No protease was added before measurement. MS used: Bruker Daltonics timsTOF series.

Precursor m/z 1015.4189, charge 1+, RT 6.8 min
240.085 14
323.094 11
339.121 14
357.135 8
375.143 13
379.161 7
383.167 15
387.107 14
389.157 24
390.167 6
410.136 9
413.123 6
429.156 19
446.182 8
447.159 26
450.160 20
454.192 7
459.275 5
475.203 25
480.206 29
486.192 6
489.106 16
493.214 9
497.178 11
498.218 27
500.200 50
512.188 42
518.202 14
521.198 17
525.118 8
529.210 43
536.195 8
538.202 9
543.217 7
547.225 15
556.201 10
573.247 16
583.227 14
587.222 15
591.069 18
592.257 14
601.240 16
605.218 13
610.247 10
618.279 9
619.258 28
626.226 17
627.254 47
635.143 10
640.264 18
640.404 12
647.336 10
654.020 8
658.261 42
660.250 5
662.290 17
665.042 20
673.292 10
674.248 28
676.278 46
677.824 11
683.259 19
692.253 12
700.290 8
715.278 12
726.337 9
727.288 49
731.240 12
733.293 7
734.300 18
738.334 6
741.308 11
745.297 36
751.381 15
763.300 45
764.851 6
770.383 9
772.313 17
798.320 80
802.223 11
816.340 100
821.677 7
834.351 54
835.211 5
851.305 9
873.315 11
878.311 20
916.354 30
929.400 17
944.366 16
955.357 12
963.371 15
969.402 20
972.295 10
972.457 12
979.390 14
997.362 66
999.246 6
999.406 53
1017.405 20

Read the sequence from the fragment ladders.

The precursor is at m/z 1015.4189, its charge is 1+, and its neutral mass is 1014.412 Da.

The y series goes from the C-terminus, and its starting value is water plus a proton (19.018):
y ion 498.218: +479.200 = an unassigned stretch
y ion 627.254: +129.036 = E
y ion 944.366: +317.112 = tentatively M + W, order unknown
Step from the last y ion to MH+: 71.05 = A

b ladder, starting at 1.007 for a proton, read from the N-terminus:
b ion 389.157: +388.150 = an unassigned stretch
b ion 518.202: +129.045 = E
b ion 619.258: +101.056 = T
b ion 676.278: +57.020 = G
b ion 763.300: +87.022 = S
b ion 834.351: +71.051 = A
What remains between the final b ion and the whole peptide (MH+, less water)? 163.06 = Y

Partial sequence: A[317.112 Da]ETGSAY.

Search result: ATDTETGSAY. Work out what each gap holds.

TDT weighs 317.122, for the gap of 317.112.
Peptide mass: 1014.414 Da (calculated).

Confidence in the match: 0.99
Ions assigned:
| m/z | ion |
|---|---|
| 375.143 | int. ETGS |
| 379.161 | y4-H2O |
| 389.157 | b4 |
| 390.167 | b4 isotope |
| 480.206 | y5-H2O |
| 498.218 | y5 |
| 500.200 | b5-H2O |
| 518.202 | b5 |
| 601.240 | b6-H2O |
| 619.258 | b6 |
| 627.254 | y6 |
| 658.261 | b7-H2O |
| 676.278 | b7 |
| 745.297 | b8-H2O |
| 763.300 | b8 |
| 816.340 | b9-H2O |
| 834.351 | b9 |
| 944.366 | y9 |
| 997.362 | parent-H2O |